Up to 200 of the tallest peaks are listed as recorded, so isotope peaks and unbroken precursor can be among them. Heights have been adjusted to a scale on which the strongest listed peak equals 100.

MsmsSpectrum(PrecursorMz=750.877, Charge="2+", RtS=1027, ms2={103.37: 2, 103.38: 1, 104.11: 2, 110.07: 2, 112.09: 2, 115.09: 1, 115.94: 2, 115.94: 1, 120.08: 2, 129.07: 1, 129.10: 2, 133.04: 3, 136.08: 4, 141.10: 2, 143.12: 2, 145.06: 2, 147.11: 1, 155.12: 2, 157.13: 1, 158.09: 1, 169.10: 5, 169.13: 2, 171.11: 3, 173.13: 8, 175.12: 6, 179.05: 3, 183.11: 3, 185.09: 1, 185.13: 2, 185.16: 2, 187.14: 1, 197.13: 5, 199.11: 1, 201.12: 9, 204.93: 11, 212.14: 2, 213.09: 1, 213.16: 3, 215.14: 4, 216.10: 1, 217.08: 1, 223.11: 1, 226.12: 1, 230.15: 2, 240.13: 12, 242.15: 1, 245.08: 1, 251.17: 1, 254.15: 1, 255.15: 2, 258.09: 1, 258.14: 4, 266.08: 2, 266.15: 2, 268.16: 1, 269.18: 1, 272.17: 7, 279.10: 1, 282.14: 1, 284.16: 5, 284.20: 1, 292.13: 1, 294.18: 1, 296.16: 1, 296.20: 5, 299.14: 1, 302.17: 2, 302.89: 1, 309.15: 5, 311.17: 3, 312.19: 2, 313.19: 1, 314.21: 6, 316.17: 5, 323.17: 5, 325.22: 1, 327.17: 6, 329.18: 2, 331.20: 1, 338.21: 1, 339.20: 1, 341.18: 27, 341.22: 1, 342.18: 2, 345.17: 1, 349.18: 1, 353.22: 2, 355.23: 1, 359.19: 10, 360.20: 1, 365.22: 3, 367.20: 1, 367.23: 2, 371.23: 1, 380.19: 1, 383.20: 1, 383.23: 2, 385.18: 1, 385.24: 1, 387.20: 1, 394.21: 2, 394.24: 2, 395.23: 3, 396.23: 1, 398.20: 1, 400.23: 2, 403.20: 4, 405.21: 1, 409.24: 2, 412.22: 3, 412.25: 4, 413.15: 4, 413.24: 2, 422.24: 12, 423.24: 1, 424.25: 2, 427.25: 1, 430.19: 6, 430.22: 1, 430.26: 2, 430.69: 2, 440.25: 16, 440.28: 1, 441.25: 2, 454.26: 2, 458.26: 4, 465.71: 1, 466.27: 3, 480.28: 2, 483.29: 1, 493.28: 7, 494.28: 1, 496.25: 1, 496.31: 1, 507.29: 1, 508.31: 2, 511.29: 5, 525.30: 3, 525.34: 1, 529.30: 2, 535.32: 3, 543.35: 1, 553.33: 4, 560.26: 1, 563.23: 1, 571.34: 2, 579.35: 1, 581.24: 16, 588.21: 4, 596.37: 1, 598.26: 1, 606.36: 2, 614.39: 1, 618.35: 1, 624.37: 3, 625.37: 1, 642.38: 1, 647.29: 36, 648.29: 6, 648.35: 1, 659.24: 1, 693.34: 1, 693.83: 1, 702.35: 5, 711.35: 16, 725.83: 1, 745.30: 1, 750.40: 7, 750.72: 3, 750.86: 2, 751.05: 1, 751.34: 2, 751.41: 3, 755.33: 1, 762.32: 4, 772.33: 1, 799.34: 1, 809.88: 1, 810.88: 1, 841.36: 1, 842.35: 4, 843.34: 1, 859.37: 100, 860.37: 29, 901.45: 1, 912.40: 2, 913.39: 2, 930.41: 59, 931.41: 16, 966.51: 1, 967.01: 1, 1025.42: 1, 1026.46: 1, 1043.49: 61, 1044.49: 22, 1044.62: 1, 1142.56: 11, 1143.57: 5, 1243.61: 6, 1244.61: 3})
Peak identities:
175.12	y1
272.17	y2
400.23	y3
560.26	y4
647.29	y5
762.32	y6
859.37	y7
430.19	y7++
930.41	y8
465.71	y8++
1043.49	y9
1142.56	y10
1243.61	y11
145.06	b2
258.14	b3
359.19	b4
458.26	b5
571.34	b6
642.38	b7
158.09	y1-NH3
255.15	y2-NH3
383.20	y3-NH3
745.30	y6-NH3
841.36	y7-H2O
842.35	y7-NH3
912.40	y8-H2O
913.39	y8-NH3
1026.46	y9-NH3
240.13	b3-H2O
341.18	b4-H2O
440.25	b5-H2O
553.33	b6-H2O
624.37	b7-H2O
230.15	a3
331.20	a4
430.26	a5
543.35	a6
614.39	a7
141.10	int AP-CO
157.13	int LA-CO
169.10	int AP
173.13	int SI-CO
183.11	int SI-H2O
185.09	int PD-CO
185.13	int LA
185.16	int VL-CO
187.14	int IT-CO
197.13	int IT-H2O
201.12	int SI
213.09	int PD
213.16	int VL
215.14	int IT
226.12	int QP
284.16	int SIT-H2O
284.20	int VLA
296.20	int ITV-H2O
302.17	int SIT
314.21	int ITV
385.24	int TVLA
588.21	int PDSC(cam)Q
112.09	imm. R-NH3
133.04	imm. C(cam)
342.18	b4-H2O isotope
360.20	b4 isotope
430.69	y7++ isotope
441.25	b5-H2O isotope
625.37	b7-H2O isotope
648.29	y5 isotope
843.34	y7-NH3 isotope
860.37	y7 isotope
931.41	y8 isotope
1044.49	y9 isotope
1143.57	y10 isotope
1244.61	y11 isotope
Best hit: GSITVLAPDSC(cam)QPR
Certainty: 99%
Calculated monoisotopic mass: 1499.7402 Da | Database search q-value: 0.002 | Neutral mass: 1499.739 Da | Specificity: one end was not made by the enzyme

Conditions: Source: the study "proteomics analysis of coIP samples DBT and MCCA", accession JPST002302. The analysed material came from Mus musculus. Peptides were generated by digestion with trypsin. MS2 spectra: HCD, acquired on Q Exactive.